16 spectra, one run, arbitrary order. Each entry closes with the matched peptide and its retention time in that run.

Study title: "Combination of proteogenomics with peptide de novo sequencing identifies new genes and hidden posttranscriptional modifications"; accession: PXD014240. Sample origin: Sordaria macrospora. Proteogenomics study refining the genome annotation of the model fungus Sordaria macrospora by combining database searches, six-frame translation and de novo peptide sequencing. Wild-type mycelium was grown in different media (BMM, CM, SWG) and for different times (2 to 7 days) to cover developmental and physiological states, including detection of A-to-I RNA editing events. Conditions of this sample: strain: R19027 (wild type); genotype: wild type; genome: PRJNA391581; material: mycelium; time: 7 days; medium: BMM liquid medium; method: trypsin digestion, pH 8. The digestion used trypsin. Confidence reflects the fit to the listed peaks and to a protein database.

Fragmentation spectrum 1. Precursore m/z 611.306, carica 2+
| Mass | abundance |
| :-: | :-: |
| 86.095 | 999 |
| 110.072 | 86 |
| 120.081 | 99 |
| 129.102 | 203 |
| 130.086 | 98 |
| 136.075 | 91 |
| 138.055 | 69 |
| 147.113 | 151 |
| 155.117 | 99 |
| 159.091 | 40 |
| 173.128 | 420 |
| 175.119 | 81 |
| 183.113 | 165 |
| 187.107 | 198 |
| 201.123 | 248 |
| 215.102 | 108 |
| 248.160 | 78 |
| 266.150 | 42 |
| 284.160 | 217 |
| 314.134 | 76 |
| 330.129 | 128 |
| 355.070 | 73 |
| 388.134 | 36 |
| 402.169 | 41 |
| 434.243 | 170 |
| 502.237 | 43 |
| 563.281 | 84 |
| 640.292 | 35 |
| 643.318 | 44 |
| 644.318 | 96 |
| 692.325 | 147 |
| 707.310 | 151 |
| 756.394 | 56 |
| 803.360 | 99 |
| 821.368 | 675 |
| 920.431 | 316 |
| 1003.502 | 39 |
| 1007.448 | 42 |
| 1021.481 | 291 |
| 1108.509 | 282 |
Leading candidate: ISTVEEEWTK - confident, 99%
Assignments: 86.095 = immonium L/I; 129.102 = y1-H2O+; 130.086 = y1-NH3+; 147.113 = y1+; 159.091 = immonium W; 173.128 = a2+; 183.113 = b2-H2O+; 201.123 = b2+; 248.160 = y2+; 284.160 = b3-H2O+; 388.134 = internal EEE; 434.243 = y3+; 502.237 = y8-H2O++; 563.281 = y4+; 692.325 = y5+; 803.360 = y6-H2O+; 821.368 = y6+; 920.431 = y7+; 1021.481 = y8+; 1108.509 = y9+
Recorded at 33.9 min

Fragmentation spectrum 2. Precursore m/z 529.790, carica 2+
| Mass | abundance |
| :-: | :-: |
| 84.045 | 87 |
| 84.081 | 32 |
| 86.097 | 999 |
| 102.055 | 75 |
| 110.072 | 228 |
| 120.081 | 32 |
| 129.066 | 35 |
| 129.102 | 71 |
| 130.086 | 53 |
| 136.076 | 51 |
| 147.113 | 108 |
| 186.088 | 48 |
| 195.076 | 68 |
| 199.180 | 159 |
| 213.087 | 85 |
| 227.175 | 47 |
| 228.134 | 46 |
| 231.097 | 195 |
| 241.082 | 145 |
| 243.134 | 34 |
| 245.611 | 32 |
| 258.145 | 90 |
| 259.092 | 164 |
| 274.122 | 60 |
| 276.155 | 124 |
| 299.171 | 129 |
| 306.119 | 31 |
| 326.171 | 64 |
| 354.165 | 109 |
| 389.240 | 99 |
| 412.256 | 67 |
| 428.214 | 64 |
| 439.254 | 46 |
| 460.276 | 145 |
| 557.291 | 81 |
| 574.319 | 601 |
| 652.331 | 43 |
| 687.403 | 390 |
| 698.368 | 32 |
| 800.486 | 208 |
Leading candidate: EELINALEK - confident, 99%
Assignments: 84.045 = immonium E-H2O; 84.081 = immonium K-NH3; 86.097 = immonium L/I; 102.055 = a1+; 129.102 = y1-H2O+; 130.086 = y1-NH3+; 147.113 = y1+; 186.088 = internal NA; 199.180 = internal LI-CO; 227.175 = internal LI; 228.134 = internal IN; 231.097 = a2+; 241.082 = b2-H2O+; 243.134 = internal EL; 258.145 = y2-H2O+; 259.092 = b2+; 276.155 = y2+; 299.171 = internal INA; 354.165 = b3-H2O+; 389.240 = y3+; 412.256 = internal LINA; 428.214 = internal NALE; 460.276 = y4+; 557.291 = y5-NH3+; 574.319 = y5+; 652.331 = b6-H2O+; 687.403 = y6+; 800.486 = y7+
Recorded at 42.5 min

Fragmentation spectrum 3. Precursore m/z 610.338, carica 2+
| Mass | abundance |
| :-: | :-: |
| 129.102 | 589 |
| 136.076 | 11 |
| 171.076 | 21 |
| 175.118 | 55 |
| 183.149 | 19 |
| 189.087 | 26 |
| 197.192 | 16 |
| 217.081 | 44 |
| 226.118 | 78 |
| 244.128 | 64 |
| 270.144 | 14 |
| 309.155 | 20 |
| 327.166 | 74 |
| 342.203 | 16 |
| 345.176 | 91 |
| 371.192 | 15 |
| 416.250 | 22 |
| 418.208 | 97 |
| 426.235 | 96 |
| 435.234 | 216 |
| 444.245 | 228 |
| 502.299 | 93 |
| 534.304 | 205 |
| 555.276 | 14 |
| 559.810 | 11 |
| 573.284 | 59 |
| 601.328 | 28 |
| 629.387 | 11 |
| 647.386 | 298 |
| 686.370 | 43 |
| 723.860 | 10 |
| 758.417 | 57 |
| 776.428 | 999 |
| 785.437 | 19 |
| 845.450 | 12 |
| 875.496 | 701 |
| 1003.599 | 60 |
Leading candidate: TDKVEIVPYR - confident, 99%
Assignments: 136.076 = immonium Y; 175.118 = y1+; 189.087 = a2+; 217.081 = b2+; 244.128 = internal DK; 327.166 = b3-H2O+; 342.203 = internal VEI; 345.176 = b3+; 416.250 = a4+; 418.208 = y3-NH3+; 426.235 = b4-H2O+; 435.234 = y3+; 444.245 = b4+; 502.299 = y8++; 534.304 = y4+; 555.276 = b5-H2O+; 559.810 = y9++; 573.284 = b5+; 601.328 = precursor-H2O++; 647.386 = y5+; 686.370 = b6+; 758.417 = y6-H2O+; 776.428 = y6+; 785.437 = b7+; 875.496 = y7+; 1003.599 = y8+
Recorded at 28.5 min

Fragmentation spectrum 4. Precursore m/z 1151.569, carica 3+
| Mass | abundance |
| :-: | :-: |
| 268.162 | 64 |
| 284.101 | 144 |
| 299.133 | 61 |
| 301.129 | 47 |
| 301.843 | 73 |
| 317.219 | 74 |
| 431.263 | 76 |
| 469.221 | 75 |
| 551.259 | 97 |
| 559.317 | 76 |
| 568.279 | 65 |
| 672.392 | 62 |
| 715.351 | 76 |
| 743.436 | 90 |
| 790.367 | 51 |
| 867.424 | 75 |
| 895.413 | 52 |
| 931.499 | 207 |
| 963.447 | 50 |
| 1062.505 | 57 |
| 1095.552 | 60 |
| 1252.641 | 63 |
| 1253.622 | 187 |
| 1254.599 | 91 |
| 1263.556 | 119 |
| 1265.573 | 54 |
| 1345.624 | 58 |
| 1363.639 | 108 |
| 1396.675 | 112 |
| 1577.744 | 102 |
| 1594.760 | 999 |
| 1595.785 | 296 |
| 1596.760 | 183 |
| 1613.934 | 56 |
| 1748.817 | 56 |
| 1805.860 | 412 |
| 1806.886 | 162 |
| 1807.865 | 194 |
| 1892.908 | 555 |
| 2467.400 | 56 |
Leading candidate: WNPAVFAEQGYVVVSPNPTGSTGYGMALQNGIK - confident, 99%
Assignments: 268.162 = internal PAV; 284.101 = b2-NH3+; 299.133 = internal SPN; 301.129 = b2+; 317.219 = y3+; 431.263 = y4+; 469.221 = b4+; 551.259 = b5-NH3+; 559.317 = y5+; 568.279 = b5+; 672.392 = y6+; 715.351 = b6+; 743.436 = y7+; 931.499 = y9+; 1095.552 = y22++; 1252.641 = y12+; 1263.556 = b11+; 1345.624 = b12-NH3+; 1396.675 = y14+; 1577.744 = y16-NH3+; 1594.760 = y16+; 1805.860 = y18+; 1892.908 = y19+
Recorded at 91.3 min

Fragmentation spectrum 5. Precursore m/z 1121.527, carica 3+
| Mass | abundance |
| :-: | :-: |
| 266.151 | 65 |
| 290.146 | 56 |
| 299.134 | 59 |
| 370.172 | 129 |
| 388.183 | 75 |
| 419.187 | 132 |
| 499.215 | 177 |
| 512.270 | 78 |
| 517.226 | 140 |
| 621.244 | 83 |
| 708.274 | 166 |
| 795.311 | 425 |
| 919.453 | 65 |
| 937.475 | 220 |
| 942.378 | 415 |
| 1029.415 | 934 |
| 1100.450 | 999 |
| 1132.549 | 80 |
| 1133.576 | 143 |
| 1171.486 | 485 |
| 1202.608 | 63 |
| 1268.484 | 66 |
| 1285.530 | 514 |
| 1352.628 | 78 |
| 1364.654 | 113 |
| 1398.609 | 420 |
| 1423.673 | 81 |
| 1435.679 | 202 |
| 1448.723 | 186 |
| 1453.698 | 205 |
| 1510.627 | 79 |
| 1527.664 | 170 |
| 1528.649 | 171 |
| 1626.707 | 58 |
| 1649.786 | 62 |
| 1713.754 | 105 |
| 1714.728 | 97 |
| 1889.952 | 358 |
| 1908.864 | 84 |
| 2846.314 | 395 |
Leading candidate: TASGAEPALTHTSQTPVSVELNAASFSSSDEDR - confident, 99%
Assignments: 290.146 = y2+; 299.134 = b4-H2O+; 370.172 = b5-H2O+; 388.183 = b5+; 419.187 = y3+; 499.215 = b6-H2O+; 512.270 = internal PVSVE; 517.226 = b6+; 621.244 = y5+; 708.274 = y6+; 795.311 = y7+; 942.378 = y8+; 1029.415 = y9+; 1100.450 = y10+; 1171.486 = y11+; 1268.484 = y12-NH3+; 1285.530 = y12+; 1352.628 = b14+; 1398.609 = y13+; 1423.673 = y27++; 1435.679 = b15-H2O+; 1453.698 = b15+; 1510.627 = y14-NH3+; 1527.664 = y14+; 1626.707 = y15+; 1649.786 = b17+; 1713.754 = y16+; 2846.314 = y27+
Recorded at 57.8 min

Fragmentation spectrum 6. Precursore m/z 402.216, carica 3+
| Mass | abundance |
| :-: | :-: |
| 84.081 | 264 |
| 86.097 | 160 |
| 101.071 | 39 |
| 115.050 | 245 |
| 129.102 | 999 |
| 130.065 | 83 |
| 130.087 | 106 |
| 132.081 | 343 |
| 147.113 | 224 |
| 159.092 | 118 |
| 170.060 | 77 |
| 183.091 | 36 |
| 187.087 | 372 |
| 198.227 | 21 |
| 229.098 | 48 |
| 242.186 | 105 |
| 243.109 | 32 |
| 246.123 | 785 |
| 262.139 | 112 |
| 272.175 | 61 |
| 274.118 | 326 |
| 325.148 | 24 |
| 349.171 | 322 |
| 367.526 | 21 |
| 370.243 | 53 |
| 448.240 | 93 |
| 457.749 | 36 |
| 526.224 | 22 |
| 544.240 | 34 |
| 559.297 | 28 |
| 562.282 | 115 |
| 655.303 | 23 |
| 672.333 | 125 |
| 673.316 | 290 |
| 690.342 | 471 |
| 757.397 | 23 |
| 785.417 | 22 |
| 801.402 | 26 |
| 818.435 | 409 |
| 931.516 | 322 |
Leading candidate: SWLKQNVSDK - confident, 99%
Assignments: 84.081 = immonium K-NH3; 86.097 = immonium L/I; 101.071 = immonium Q; 129.102 = y1-H2O+; 130.087 = y1-NH3+; 147.113 = y1+; 159.092 = immonium W; 242.186 = internal LK; 243.109 = internal QN; 246.123 = a2+; 262.139 = y2+; 274.118 = b2+; 349.171 = y3+; 370.243 = internal LKQ; 448.240 = y4+; 457.749 = y8-NH3++; 559.297 = y9++; 562.282 = y5+; 672.333 = y6-H2O+; 673.316 = y6-NH3+; 690.342 = y6+; 757.397 = b6+; 801.402 = y7-NH3+; 818.435 = y7+; 931.516 = y8+
Recorded at 14.0 min

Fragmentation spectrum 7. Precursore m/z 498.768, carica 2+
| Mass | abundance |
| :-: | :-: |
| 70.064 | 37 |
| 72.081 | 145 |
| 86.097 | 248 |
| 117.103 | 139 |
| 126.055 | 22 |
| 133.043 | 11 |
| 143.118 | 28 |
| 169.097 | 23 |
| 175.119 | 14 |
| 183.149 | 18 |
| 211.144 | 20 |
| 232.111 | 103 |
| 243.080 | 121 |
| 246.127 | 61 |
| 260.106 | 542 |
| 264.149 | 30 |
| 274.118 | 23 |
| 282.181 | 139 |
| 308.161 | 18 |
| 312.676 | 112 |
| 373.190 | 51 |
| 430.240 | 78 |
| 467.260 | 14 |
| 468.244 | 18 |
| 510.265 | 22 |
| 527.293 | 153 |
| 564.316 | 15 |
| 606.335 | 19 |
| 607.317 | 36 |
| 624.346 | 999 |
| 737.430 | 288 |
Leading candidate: VC(cam)LPPPGTR - confident, 99%
Assignments: 70.064 = immonium P; 72.081 = immonium V; 86.097 = immonium L/I; 133.043 = immonium C(cam); 175.119 = y1+; 183.149 = internal LP-CO; 211.144 = internal LP; 232.111 = a2+; 260.106 = b2+; 264.149 = y5++; 312.676 = y6++; 373.190 = b3+; 430.240 = y4+; 510.265 = y5-NH3+; 527.293 = y5+; 606.335 = y6-H2O+; 607.317 = y6-NH3+; 624.346 = y6+; 737.430 = y7+
Recorded at 24.3 min

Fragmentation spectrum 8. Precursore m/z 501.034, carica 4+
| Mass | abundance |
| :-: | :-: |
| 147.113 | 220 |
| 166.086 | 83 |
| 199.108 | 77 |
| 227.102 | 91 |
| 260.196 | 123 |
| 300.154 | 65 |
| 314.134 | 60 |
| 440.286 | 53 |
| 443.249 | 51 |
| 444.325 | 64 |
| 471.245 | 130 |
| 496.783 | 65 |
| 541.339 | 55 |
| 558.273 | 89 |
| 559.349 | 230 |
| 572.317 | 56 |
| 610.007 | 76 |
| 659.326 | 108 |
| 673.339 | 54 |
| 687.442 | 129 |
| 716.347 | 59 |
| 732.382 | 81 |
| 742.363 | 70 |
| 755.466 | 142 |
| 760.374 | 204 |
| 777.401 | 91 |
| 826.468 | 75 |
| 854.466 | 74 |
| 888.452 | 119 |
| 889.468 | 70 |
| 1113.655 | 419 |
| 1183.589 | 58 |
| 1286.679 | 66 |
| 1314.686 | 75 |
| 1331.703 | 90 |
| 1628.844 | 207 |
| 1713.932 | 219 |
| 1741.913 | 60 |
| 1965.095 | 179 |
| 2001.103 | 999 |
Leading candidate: GRWASTTKPESLKDAILK - confident, 99%
Assignments: 147.113 = y1+; 199.108 = internal PE-CO; 227.102 = internal PE; 260.196 = y2+; 300.154 = internal DAI; 314.134 = internal PES; 443.249 = a4+; 444.325 = y4+; 471.245 = b4+; 496.783 = precursor-NH3++++; 541.339 = y5-H2O+; 558.273 = b5+; 559.349 = y5+; 659.326 = b6+; 687.442 = y6+; 732.382 = a7+; 742.363 = b7-H2O+; 760.374 = b7+; 888.452 = b8+; 1113.655 = y10+; 1183.589 = b11-H2O+; 1286.679 = a12+; 1314.686 = b12+; 1628.844 = b15+; 1713.932 = a16+; 1741.913 = b16+; 2001.103 = precursor+
Recorded at 33.3 min

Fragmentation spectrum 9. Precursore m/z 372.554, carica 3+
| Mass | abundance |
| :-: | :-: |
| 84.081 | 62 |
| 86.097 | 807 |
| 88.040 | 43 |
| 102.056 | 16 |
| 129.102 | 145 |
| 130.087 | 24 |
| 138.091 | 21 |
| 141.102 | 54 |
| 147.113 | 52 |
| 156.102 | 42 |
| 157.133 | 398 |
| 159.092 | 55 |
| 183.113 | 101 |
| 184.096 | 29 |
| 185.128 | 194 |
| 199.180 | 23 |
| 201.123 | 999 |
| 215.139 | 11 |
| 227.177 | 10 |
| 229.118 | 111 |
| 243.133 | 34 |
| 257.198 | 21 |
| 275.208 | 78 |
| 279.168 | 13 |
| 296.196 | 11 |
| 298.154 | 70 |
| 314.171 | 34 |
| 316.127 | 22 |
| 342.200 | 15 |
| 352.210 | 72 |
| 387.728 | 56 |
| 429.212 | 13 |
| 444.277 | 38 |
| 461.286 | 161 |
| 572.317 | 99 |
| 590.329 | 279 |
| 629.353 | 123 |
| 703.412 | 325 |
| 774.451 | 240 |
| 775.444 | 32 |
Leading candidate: DLLAIEWKK - confident, 99%
Assignments: 84.081 = immonium K-NH3; 86.097 = immonium L/I; 88.040 = a1+; 102.056 = immonium E; 129.102 = y1-H2O+; 130.087 = y1-NH3+; 147.113 = y1+; 157.133 = internal LA-CO; 159.092 = immonium W; 185.128 = internal LA; 199.180 = internal LL-CO; 201.123 = a2+; 215.139 = internal IE-CO; 227.177 = internal LL; 229.118 = b2+; 243.133 = internal IE; 257.198 = y2-H2O+; 275.208 = y2+; 314.171 = internal AIE; 316.127 = internal EW; 342.200 = b3+; 352.210 = y5++; 387.728 = y6++; 429.212 = internal IEW; 461.286 = y3+; 572.317 = y4-H2O+; 590.329 = y4+; 703.412 = y5+; 774.451 = y6+
Recorded at 52.7 min

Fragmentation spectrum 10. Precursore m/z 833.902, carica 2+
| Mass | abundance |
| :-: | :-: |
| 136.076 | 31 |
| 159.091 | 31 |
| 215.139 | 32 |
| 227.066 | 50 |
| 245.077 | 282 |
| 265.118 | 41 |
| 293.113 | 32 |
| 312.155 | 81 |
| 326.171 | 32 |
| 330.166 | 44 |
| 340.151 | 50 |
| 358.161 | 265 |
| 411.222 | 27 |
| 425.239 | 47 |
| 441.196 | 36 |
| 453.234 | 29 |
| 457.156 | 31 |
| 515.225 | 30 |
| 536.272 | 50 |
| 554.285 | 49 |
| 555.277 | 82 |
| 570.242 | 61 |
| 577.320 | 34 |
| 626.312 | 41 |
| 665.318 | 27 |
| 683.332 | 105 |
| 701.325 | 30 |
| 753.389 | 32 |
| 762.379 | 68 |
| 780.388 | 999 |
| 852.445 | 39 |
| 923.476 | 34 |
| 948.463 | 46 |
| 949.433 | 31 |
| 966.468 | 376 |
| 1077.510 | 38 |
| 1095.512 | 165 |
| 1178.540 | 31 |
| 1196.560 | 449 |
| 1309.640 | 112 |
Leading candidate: EDIITEWPGAGSYTK - confident, 99%
Assignments: 136.076 = immonium Y; 159.091 = immonium W; 215.139 = internal IT; 227.066 = b2-H2O+; 245.077 = b2+; 265.118 = internal YT; 330.166 = a3+; 340.151 = b3-H2O+; 358.161 = b3+; 411.222 = y3+; 453.234 = b4-H2O+; 554.285 = b5-H2O+; 555.277 = y5+; 626.312 = y6+; 665.318 = y7-H2O+; 683.332 = y7+; 762.379 = y8-H2O+; 780.388 = y8+; 948.463 = y9-H2O+; 949.433 = y9-NH3+; 966.468 = y9+; 1095.512 = y10+; 1178.540 = y11-H2O+; 1196.560 = y11+; 1309.640 = y12+
Recorded at 62.7 min

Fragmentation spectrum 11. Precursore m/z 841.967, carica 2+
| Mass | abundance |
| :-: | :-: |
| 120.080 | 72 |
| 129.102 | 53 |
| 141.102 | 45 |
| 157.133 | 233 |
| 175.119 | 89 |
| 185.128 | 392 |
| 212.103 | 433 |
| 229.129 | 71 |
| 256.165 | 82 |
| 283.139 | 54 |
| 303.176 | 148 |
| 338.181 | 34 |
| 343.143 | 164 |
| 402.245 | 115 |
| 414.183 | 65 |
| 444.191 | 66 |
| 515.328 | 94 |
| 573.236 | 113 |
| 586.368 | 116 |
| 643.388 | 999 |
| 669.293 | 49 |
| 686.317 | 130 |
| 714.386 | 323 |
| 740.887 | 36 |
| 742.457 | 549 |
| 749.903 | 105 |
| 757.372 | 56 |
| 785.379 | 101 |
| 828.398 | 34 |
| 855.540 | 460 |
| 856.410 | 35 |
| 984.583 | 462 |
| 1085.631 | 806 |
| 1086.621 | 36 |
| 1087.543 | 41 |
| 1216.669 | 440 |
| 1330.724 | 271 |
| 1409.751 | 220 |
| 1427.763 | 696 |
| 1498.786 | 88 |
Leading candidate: AIAPNMTELVGALVGAR - confident, 99%
Assignments: 157.133 = a2+; 175.119 = y1+; 185.128 = b2+; 212.103 = internal PN; 229.129 = y2-NH3+; 256.165 = b3+; 283.139 = internal APN; 303.176 = y3+; 343.143 = internal PNM; 402.245 = y4+; 414.183 = internal APNM; 444.191 = internal PNMT; 515.328 = y5+; 573.236 = internal PNMTE; 586.368 = y6+; 643.388 = y7+; 686.317 = internal PNMTEL; 714.386 = y14++; 742.457 = y8+; 749.903 = y15++; 828.398 = b8+; 855.540 = y9+; 984.583 = y10+; 1085.631 = y11+; 1216.669 = y12+; 1330.724 = y13+; 1409.751 = y14-H2O+; 1427.763 = y14+
Recorded at 93.5 min

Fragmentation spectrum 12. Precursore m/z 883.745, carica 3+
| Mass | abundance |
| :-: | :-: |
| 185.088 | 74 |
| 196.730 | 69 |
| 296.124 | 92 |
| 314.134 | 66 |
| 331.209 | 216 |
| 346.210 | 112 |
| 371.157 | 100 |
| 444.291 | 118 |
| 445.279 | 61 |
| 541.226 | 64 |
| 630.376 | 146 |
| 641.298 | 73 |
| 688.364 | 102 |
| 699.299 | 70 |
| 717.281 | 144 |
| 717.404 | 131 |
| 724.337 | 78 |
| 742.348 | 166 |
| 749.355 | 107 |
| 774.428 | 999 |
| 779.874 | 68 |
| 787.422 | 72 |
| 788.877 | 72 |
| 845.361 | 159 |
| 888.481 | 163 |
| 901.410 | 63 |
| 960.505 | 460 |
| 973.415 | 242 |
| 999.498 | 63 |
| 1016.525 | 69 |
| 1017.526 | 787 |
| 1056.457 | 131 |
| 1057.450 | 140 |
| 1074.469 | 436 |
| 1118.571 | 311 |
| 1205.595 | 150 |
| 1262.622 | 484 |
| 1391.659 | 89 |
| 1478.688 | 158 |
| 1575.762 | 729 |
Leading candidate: ADDKSAEQQTPSEGSTGWGSWLGVR - confident, 99%
Assignments: 296.124 = internal PSE-H2O; 314.134 = internal PSE; 331.209 = y3+; 371.157 = internal PSEG; 444.291 = y4+; 630.376 = y5+; 699.299 = b7-H2O+; 717.404 = y6+; 774.428 = y7+; 779.874 = y15-NH3++; 845.361 = b8+; 960.505 = y8+; 973.415 = b9+; 999.498 = y9-H2O+; 1017.526 = y9+; 1056.457 = b10-H2O+; 1057.450 = b10-NH3+; 1074.469 = b10+; 1118.571 = y10+; 1205.595 = y11+; 1262.622 = y12+; 1391.659 = y13+; 1478.688 = y14+; 1575.762 = y15+
Recorded at 60.7 min

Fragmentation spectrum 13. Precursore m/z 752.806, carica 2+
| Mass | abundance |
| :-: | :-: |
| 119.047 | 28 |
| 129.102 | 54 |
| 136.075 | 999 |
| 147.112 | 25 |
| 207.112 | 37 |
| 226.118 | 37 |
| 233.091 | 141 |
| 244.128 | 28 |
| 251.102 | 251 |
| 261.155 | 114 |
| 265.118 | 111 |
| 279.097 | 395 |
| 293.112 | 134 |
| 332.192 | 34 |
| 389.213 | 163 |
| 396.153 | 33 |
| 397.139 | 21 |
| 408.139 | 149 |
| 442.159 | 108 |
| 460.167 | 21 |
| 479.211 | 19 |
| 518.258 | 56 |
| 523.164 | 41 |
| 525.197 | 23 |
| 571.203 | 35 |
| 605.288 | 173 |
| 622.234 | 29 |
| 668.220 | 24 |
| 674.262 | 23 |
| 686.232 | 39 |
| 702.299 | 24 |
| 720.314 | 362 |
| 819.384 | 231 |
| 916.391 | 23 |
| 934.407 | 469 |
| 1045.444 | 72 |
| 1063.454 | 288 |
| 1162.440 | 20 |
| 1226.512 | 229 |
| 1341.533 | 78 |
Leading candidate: YDYEDVDSEGANK - confident, 99%
Assignments: 129.102 = y1-H2O+; 136.075 = immonium Y; 147.112 = y1+; 244.128 = y2-NH3+; 251.102 = a2+; 261.155 = y2+; 265.118 = internal YE-CO; 279.097 = b2+; 293.112 = internal YE; 332.192 = y3+; 389.213 = y4+; 408.139 = internal DYE; 442.159 = b3+; 518.258 = y5+; 523.164 = internal DYED; 571.203 = b4+; 605.288 = y6+; 668.220 = b5-H2O+; 686.232 = b5+; 702.299 = y7-H2O+; 720.314 = y7+; 819.384 = y8+; 916.391 = y9-H2O+; 934.407 = y9+; 1045.444 = y10-H2O+; 1063.454 = y10+; 1226.512 = y11+; 1341.533 = y12+
Recorded at 24.7 min

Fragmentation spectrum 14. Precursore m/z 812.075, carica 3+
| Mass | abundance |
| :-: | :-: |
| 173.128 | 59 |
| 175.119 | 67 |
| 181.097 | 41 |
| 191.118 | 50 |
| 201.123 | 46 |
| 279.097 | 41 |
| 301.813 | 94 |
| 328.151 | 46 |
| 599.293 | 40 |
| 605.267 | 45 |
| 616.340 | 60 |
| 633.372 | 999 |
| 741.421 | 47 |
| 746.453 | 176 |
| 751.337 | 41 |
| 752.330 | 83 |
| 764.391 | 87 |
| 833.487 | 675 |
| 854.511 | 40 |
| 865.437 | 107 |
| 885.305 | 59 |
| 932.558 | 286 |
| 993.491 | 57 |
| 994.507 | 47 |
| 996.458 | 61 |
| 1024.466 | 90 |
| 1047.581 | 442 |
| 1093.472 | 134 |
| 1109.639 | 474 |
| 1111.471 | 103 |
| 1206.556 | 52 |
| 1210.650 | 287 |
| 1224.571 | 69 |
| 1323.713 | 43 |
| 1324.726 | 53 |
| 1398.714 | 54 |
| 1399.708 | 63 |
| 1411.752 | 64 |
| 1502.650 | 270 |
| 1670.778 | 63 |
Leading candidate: (ac)-AEDKHQC(cam)LSLYDVSIPTFLR - confident, 99%
Assignments: 173.128 = internal LS-CO; 175.119 = y1+; 201.123 = internal LS; 279.097 = internal YD; 605.267 = b5-H2O+; 616.340 = y5-NH3+; 633.372 = y5+; 746.453 = y6+; 751.337 = b6+; 833.487 = y7+; 932.558 = y8+; 996.458 = a8+; 1024.466 = b8+; 1047.581 = y9+; 1093.472 = b9-H2O+; 1111.471 = b9+; 1206.556 = b10-H2O+; 1210.650 = y10+; 1224.571 = b10+; 1323.713 = y11+; 1324.726 = y11+ 13C; 1502.650 = b12+; 1670.778 = b14-H2O+
Apparently also in the isolation window: AFM(ox)TDDGMPMPTEFFLSSDPSAIVEHTKK [z=4] - 741.421 = y6+; 854.511 = y7+; 885.305 = b8+; 1398.714 = y13+
Recorded at 82.1 min

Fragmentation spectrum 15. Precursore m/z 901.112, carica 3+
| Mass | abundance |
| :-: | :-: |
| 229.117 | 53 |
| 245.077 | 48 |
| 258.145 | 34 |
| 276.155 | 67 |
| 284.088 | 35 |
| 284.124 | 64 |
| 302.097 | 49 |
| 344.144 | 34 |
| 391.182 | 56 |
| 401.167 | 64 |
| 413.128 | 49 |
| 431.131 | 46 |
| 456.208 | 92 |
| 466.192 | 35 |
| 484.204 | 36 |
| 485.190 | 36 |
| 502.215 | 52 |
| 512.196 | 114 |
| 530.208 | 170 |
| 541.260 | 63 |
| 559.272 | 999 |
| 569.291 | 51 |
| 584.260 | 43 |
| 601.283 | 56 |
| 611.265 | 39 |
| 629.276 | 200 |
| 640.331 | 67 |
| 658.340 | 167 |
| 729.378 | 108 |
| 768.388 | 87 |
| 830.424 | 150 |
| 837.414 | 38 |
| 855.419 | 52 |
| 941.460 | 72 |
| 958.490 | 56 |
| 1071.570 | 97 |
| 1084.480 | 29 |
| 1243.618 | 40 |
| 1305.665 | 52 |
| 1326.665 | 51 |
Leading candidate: EGDEVVPTAADLAQSFLQTAVPADEK - confident, 99%
Assignments: 229.117 = internal EV; 245.077 = internal DE; 258.145 = y2-H2O+; 276.155 = y2+; 284.088 = b3-H2O+; 284.124 = internal PAD; 302.097 = b3+; 344.144 = internal DEV; 391.182 = y3+; 401.167 = internal GDEV; 413.128 = b4-H2O+; 456.208 = internal PTAAD; 502.215 = a5+; 512.196 = b5-H2O+; 530.208 = b5+; 541.260 = y5-H2O+; 559.272 = y5+; 569.291 = internal PTAADL; 601.283 = a6+; 611.265 = b6-H2O+; 629.276 = b6+; 640.331 = y6-H2O+; 658.340 = y6+; 729.378 = y7+; 830.424 = y8+; 941.460 = y9-NH3+; 958.490 = y9+; 1071.570 = y10+; 1084.480 = b11+; 1305.665 = y12+
Recorded at 102.5 min

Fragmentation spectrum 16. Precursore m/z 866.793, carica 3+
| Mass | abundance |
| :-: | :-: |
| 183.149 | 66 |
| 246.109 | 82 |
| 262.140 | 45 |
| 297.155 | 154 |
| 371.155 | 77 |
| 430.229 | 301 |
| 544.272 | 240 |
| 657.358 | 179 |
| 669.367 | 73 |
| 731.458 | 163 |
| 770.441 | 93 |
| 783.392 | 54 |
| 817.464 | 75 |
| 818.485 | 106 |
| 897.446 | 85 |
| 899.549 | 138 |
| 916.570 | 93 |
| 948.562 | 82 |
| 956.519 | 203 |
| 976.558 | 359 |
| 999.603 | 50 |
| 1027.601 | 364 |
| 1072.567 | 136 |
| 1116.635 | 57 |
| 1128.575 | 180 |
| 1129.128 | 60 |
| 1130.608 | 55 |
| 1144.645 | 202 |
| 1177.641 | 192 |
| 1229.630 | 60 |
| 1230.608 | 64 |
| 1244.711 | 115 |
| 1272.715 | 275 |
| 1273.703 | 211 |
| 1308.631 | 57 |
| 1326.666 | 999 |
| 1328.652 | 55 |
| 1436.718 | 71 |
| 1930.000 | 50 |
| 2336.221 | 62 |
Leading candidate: TGSPLGRPPLPAQPTGDWLINPADK - confident, 99%
Assignments: 246.109 = b3+; 262.140 = y2+; 297.155 = internal PAQ; 371.155 = internal PTGD; 430.229 = y4+; 544.272 = y5+; 657.358 = y6+; 669.367 = b7+; 770.441 = y7+; 948.562 = a10+; 956.519 = y8+; 976.558 = b10+; 1128.575 = y10+; 1144.645 = b12+; 1229.630 = y11+; 1244.711 = a13+; 1272.715 = b13+; 1326.666 = y12+; 1436.718 = y13-H2O+; 1930.000 = y18+; 2336.221 = y22-NH3+
Recorded at 70.2 min